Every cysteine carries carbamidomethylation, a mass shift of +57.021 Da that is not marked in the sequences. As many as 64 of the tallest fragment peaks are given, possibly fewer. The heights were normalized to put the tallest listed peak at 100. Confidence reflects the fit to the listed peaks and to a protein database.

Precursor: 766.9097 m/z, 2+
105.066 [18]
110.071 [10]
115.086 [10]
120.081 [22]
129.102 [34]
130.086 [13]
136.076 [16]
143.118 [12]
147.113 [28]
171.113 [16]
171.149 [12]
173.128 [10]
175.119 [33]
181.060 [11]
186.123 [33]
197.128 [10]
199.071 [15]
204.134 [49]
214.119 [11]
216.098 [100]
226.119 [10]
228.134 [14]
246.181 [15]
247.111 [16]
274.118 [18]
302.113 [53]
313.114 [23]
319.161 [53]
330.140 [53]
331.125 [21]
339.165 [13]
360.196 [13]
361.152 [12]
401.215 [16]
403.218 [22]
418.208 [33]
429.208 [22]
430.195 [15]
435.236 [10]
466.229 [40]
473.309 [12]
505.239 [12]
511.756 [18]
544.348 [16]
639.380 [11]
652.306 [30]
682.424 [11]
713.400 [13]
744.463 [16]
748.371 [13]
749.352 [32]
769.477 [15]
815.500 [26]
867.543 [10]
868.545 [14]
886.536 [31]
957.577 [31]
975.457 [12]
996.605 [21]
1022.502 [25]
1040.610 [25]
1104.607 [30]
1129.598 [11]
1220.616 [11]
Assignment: SQNVM(ox)AAASIANIVK, secure, 99%
Modifications: oxidation on M5
Precursor error: +1.3 ppm
Cleavages seen: 11 of 14
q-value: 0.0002
Measured neutral mass: 1531.805 Da
Fragment ions: y1-H2O at 129.102, y1-NH3 at 130.086, y1 at 147.113, b2-NH3 at 199.071, AAA internal at 214.119, b2 at 216.098, y2 at 246.181, b3-NH3 at 313.114, b3 at 330.140, NVM(ox) internal at 361.152, a4 at 401.215, b4 at 429.208, y4 at 473.309, y5 at 544.348, y7 at 744.463, y8 at 815.500, y9 at 886.536, y10 at 957.577, y11-CH4SO at 1040.610, y11 at 1104.607

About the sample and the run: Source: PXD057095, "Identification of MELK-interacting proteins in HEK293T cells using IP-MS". Organism of origin: Homo sapiens. Sample details: strain: HEK293T; material: cell lysate; extract: anti-FLAG immunoprecipitate, 3×FLAG peptide eluate; time: 48 h after transfection. Protein digestion was performed with trypsin. The fragmentation method was HCD, and the measurements were made on Q Exactive HF.